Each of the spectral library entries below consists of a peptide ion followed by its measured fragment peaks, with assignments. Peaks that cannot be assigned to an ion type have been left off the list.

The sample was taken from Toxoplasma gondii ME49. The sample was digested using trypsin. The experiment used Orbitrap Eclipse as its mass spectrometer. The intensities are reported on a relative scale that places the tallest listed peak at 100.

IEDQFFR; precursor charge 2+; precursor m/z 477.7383
84.044	20 (imm. E-H2O)
86.096	100 (imm. L/I)
101.071	50 (imm. Q)
102.055	3 (imm. E)
120.080	10 (imm. F)
158.092	3 (y1-NH3)
175.119	15 (y1)
215.139	18 (a2)
243.134	6 (b2)
305.160	3 (y2-NH3)
322.186	6 (y2)
469.253	6 (y3)
580.287	3 (y4-NH3)
597.314	18 (y4)
712.341	42 (y5)
823.366	7 (y6-H2O)
Assignment confidence: 0.99

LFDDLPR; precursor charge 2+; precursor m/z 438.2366
86.096	100 (imm. L/I)
112.086	4 (imm. R-NH3)
120.080	63 (imm. F)
158.092	4 (y1-NH3)
175.119	17 (y1)
233.165	27 (a2)
255.145	18 (y2-NH3)
261.160	4 (b2)
272.172	13 (y2)
385.256	30 (y3)
500.284	21 (y4)
615.310	57 (y5)
762.381	36 (y6)
Assignment confidence: 0.99

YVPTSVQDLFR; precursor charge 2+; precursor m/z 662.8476
120.081	30 (imm. F)
136.075	27 (imm. Y)
171.113	17 (PT-CO internal)
175.119	6 (y1)
181.097	4 (PT-H2O internal)
199.108	14 (PT internal)
235.144	44 (a2)
263.140	7 (b2)
268.130	7 (PTS-H2O internal)
286.141	4 (PTS internal)
322.186	3 (y2)
385.209	3 (VPTS internal)
435.272	10 (y3)
522.777	3 (y9-H2O++)
531.784	59 (y9++)
550.300	9 (y4)
628.297	2 (PTSVQD internal)
678.358	25 (y5)
777.426	16 (y6)
846.446	3 (y7-H2O)
864.457	71 (y7)
947.497	5 (y8-H2O)
965.505	51 (y8)
1044.548	5 (y9-H2O)
1045.534	2 (y9-NH3)
1062.557	100 (y9)
Assignment confidence: 0.99